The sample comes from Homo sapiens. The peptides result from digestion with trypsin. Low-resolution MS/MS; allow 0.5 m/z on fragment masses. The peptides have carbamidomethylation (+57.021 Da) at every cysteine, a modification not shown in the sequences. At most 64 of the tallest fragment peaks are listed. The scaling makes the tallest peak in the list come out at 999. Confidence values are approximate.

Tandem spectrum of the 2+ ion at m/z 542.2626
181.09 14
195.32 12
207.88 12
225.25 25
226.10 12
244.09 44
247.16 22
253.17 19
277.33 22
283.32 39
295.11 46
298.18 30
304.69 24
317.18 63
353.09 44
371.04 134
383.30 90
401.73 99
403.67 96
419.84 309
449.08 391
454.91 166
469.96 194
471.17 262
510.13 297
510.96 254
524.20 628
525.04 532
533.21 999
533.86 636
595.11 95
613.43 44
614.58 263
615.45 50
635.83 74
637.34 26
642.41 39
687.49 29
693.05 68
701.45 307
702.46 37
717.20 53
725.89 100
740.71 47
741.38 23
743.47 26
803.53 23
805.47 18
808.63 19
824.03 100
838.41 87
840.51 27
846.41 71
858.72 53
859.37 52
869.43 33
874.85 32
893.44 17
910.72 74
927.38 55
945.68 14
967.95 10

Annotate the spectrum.
471.17	y4
614.58	y5
701.45	y6
383.30	b4
613.43	b6
595.11	b6-H2O
419.84	y7^2 or b8^2
838.41	y7 or b8
533.21	precursor-H2O^2
615.45	y5+i
702.46	y6+i

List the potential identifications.
* TGSHSE(+14.02)PQAR (high, 90%)

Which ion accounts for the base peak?
m/z 533.21: precursor-H2O^2, the whole peptide after loss of water.

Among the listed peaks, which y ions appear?
y4, y5 and y6.

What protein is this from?
Constitutive coactivator of PPAR-gamma-like protein 1 (FAM120A, Q9NZB2), residues 485 to 494.